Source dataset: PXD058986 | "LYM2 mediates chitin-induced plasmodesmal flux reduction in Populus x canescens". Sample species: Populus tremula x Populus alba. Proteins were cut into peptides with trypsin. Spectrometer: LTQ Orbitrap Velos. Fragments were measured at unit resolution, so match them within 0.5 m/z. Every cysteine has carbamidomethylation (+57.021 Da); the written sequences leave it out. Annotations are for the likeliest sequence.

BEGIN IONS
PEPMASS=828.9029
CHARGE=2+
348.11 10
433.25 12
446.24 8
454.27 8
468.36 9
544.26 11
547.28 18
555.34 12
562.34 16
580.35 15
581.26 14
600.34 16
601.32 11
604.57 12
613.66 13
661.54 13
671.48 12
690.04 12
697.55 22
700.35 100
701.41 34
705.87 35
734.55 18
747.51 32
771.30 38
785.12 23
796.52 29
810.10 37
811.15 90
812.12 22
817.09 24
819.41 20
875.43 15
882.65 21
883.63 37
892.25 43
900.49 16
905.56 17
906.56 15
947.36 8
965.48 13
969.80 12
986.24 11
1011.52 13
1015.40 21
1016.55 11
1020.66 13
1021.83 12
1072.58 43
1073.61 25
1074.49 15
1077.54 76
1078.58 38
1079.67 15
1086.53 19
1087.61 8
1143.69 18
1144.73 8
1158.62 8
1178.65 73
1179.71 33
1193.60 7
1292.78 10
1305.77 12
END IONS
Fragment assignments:
y4	446.24
y5	547.28
y7	747.51
y9	905.56
y10	1020.66
y11	1077.54
y12	1178.65
y14++	690.04
b5	580.35
b3-H2O	348.11
b5-H2O	562.34
b12-H2O	1193.60
y11 iso1	1078.58
y12 iso1	1179.71
ID: YDSITGDSASITAVEK
Probability correct: 0.99
Modified residues: none
Elemental formula: C70H113N17O29
Error: +1.3 ppm
Share of listed intensity explained: 26%
Bond coverage: 8 of 15
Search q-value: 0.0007
Observed mass: 1655.791 Da